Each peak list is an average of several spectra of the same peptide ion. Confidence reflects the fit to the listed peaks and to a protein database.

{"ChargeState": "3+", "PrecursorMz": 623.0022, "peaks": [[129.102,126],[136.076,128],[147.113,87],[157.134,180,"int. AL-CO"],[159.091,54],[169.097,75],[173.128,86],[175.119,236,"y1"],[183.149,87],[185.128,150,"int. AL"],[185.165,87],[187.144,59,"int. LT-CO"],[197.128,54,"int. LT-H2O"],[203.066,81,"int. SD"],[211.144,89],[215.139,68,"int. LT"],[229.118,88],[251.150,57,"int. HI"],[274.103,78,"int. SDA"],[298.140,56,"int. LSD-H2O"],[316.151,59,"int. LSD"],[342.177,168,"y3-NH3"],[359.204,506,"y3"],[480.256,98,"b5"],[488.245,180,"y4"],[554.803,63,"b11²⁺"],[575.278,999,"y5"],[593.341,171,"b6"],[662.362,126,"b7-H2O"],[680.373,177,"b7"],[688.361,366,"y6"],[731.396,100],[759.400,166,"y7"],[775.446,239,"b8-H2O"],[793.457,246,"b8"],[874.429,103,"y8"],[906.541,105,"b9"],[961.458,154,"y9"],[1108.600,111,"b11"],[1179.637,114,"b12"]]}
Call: AGLTHISILSDALSEPSR
Conf.: very high
Modified residues: none; Molecular formula: C80H135N23O28; Monoisotopic mass: 1865.9847 Da; Intensity explained: 84%; Backbone bonds with an ion: 12 of 17; From protein: Thiosulfate sulfurtransferase YnjE (ynjE, P78067); Protein positions: 118-135

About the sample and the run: Source species: Escherichia coli. The method of fragmentation was HCD.